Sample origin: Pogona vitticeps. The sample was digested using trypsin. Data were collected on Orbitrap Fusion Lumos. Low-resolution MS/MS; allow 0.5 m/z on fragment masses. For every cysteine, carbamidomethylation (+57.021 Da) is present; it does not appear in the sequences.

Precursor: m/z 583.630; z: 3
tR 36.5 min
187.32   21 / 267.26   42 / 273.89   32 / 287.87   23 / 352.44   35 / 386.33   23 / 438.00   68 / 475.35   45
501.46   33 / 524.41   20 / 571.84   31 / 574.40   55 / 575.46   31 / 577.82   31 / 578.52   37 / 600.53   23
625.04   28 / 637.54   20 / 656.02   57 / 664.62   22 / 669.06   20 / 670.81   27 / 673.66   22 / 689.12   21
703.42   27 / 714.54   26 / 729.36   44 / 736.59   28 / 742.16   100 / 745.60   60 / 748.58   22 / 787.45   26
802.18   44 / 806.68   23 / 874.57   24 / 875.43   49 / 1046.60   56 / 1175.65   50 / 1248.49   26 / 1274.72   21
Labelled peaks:
187.32 y3++ +LLK
501.46 y4 +K
600.53 y5 +V
714.54 y6 +N
874.57 y7 +C
438.00 y7++
1046.60 y9 +GD
1175.65 y10 +E
1274.72 y11 +V
673.66 y12++ +A
742.16 y13++ +H
806.68 y14++ +E
267.26 b2 +HE
475.35 b4 +HA
574.40 b5 +V
287.87 b5++
703.42 b6 +E
352.44 b6++
875.43 b8 +GD
1248.49 b11 +CNV
625.04 b11++
689.12 b12++ +K
745.60 b13++ +L
802.18 b14++ +L
664.62 y12-H2O++
736.59 b13-H2O++
577.82 parent-H2O+++
Suggested sequence: HEHAVEGDCNVKLLK
Estimated confidence: secure
Formula: C74H121N23O24S
Calculated mass: 1747.8676 Da
Cleavages seen: 13 of 14
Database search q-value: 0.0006
Protein: Alpha-2-HS-glycoprotein (AHSG, A0A6J0V3W9)
Location: 107-121
Observed mass: 1747.868 Da